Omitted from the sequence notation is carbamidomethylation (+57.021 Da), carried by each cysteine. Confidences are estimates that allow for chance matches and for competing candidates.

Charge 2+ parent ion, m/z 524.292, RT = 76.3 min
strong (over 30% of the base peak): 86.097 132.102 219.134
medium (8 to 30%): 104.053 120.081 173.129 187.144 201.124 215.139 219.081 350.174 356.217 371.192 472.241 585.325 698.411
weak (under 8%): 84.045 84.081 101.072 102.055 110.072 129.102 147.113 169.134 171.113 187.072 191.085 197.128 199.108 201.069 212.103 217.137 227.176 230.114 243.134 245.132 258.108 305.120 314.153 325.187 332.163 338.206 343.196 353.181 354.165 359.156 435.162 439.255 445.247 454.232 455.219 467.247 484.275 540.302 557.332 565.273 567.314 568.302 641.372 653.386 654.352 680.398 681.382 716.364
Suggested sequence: LTQELLMSL (confident, 99%)
Intensity explained: 83% | Source protein: Uncharacterized protein (PSYICH_LOCUS665, A0A9P0CKB1) | Protein positions: 120-128 | Neutral mass: 1046.569 Da
Peaks accounted for: y2 219.134; imm(L/I) 86.097; y1 132.102; imm(M) 104.053; b4 472.241; b5 585.325; MS internal 219.081; y2-H2O 201.124; a2 187.144; b2 215.139; QEL internal 371.192; ELL internal 356.217; b6 698.411; y3 350.174; TQE internal 359.156; TQ internal 230.114; imm(Q) 101.072; b5-H2O 567.314; y3-H2O 332.163; QE internal 258.108; LM-CO internal 217.137; imm(E-H2O) 84.045; LL internal 227.176; b6-H2O 680.398; MS-CO internal 191.085; b3-H2O 325.187; EL internal 243.134; a5 557.332; LM internal 245.132; b3 343.196; b4-H2O 454.232; b2-H2O 197.128; y4-H2O 445.247; QELL internal 484.275; b5-NH3 568.302; imm(E) 102.055; MS-H2O internal 201.069; b6-NH3 681.382; QEL-H2O internal 353.181; ELL-H2O internal 338.206; TQ-H2O internal 212.103

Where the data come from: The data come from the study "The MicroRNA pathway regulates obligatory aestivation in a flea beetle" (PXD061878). The sample comes from Psylliodes chrysocephalus. Experimental condition: material: whole body, adult females (pool of 4). Proteolysis was carried out with trypsin. The instrument was Q Exactive, and the fragmentation method was HCD.